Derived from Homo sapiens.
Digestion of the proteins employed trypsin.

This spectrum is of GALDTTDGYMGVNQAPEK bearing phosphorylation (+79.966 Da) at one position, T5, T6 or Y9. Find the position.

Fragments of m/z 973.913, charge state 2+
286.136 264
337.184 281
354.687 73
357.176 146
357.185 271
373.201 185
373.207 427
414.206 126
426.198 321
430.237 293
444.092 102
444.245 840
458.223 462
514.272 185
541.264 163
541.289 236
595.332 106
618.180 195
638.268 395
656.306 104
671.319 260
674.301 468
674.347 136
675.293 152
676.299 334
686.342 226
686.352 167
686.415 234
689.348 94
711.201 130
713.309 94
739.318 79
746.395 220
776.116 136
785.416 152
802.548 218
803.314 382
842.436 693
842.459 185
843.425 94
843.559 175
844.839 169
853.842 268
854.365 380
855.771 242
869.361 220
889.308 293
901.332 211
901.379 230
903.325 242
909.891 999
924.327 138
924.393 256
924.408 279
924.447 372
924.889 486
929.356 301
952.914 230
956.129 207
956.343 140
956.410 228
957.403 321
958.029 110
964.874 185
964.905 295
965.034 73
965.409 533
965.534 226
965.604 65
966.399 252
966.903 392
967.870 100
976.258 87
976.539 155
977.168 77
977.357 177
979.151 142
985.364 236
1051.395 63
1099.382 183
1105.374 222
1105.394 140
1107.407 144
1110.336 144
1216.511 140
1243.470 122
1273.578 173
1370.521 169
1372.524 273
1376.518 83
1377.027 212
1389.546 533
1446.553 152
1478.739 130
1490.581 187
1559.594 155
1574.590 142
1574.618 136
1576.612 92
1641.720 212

Take b7 at 674.301 and y10 at 1216.511: this evidence fits Y9 and not T6. The observation of b5 at 458.223, b7 at 674.301 and y10 at 1216.511 is consistent with Y9 and inconsistent with T5. Assigned site Y9: GALDTTDGY(+79.97)MGVNQAPEK.

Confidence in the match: confident, 99%
Fragment ions:
ion	m/z
b4	357.176
y3	373.207
internal QAPE	426.198
y4	444.245
b5	458.223
b6-H2O	541.264
b7	674.301
y6	686.342
b8-H2O	713.309
y7	785.416
y8	842.436
y15-NH3++	844.839
y16-NH3++	901.379
y16++	909.891
b9-H2O	956.343
precursor-H2O++	964.905
precursor-NH3++	965.409
b10	1105.394
y10	1216.511
b12-H2O	1243.470
y12-H2O	1370.521
b15	1574.618